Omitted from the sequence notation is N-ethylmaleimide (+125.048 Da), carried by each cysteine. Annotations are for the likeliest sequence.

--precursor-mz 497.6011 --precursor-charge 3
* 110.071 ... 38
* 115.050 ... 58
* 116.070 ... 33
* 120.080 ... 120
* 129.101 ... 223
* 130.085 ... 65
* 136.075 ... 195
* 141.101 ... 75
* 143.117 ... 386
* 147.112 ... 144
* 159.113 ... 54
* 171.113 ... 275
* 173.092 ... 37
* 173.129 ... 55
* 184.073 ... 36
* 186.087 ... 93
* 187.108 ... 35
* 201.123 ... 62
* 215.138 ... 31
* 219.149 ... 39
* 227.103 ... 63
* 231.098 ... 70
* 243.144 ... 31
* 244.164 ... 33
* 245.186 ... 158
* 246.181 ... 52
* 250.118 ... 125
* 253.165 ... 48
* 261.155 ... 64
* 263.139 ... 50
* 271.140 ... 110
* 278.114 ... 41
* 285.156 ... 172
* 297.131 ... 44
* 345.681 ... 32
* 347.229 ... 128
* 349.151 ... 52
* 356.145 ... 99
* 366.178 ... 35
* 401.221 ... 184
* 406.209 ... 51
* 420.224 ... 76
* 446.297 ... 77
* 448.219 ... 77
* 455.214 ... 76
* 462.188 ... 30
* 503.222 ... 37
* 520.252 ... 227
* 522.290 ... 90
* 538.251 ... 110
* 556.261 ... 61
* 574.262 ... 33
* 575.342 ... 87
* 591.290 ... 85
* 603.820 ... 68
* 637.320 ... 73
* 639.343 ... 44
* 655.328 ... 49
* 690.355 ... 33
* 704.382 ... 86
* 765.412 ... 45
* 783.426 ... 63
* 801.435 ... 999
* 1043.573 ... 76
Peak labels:
* 129.101 = y1-H2O
* 130.085 = y1-NH3
* 136.075 = immonium Y
* 143.117 = a2
* 147.112 = y1
* 171.113 = b2
* 173.129 = int(VT-CO)
* 186.087 = int(AN)
* 201.123 = int(VT)
* 215.138 = y4-NH3^2
* 227.103 = int(PE)
* 246.181 = y2
* 250.118 = int(NY-CO)
* 278.114 = int(NY)
* 285.156 = b3
* 345.681 = b5^2
* 347.229 = y3
* 349.151 = int(ANY)
* 356.145 = int(PEE)
* 401.221 = y7^2
* 406.209 = int(YK(gg))
* 420.224 = a4
* 446.297 = y4
* 448.219 = b4
* 455.214 = int(PEEV)
* 520.252 = int(NYK(gg))
* 522.290 = y8^2
* 556.261 = int(PEEVT)
* 575.342 = y5
* 591.290 = int(ANYK(gg))
* 603.820 = y9^2
* 655.328 = int(PEEVTV)
* 690.355 = b5
* 704.382 = y6
* 783.426 = y7-H2O
* 801.435 = y7
* 1043.573 = y8
Possible sequences:
1. VANYK(gg)PEEVTVK | 0.99
Formula: C66H107N17O22 | Intensity explained: 76% | Bonds covered: 10 of 11 | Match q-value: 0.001 | Observed mass: 1489.781 Da | Cleavage: one end was not made by the enzyme

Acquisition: Sample organism: Caenorhabditis elegans. Recorded for this sample: material: whole worms; genotype: wild type; time: day 5 of adulthood; extract: diGly (K-ε-GG) peptide enrichment; treatment: rpn-6 RNAi. Enzyme used for proteolysis: trypsin. Fragmentation was carried out by HCD, with Q Exactive HF as the instrument.